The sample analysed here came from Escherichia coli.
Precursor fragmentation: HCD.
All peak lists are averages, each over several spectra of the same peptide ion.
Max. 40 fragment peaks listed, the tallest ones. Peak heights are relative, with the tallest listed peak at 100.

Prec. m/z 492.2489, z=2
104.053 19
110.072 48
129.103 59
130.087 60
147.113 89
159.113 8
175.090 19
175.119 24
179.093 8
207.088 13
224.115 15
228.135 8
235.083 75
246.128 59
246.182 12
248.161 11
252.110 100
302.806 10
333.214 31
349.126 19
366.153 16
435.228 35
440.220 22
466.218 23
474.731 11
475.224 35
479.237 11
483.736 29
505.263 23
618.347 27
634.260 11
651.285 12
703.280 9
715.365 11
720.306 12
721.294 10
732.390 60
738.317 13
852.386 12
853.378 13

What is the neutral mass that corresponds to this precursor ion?
Using (m/z − 1.00728) × 2, the mass is 982.483 Da.

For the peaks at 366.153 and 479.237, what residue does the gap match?
That is a gap of 113.084, so it matches leucine or isoleucine (L/I) (residue mass 113.084).

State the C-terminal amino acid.
Lysine (K).

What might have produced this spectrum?
NHNLGDSVK
Estimated confidence: 99%
Alternatives: -

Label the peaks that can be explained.
147.11 (y1); 246.18 (y2); 333.21 (y3); 505.26 (y5); 618.35 (y6); 732.39 (y7); 435.23 (y8++); 252.11 (b2); 366.15 (b3); 479.24 (b4); 651.29 (b6); 738.32 (b7); 129.10 (y1-H2O); 130.09 (y1-NH3); 715.37 (y7-NH3); 235.08 (b2-NH3); 349.13 (b3-NH3); 634.26 (b6-NH3); 720.31 (b7-H2O); 721.29 (b7-NH3); 224.12 (a2); 483.74 (precursor-NH3++); 228.14 (internal NL); 110.07 (Imm-H)

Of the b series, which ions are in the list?
b2, b3, b4, b6 and b7.

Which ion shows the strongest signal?
Peak m/z 252.110 -> b2: the first 2 residues (NH), charge 1+.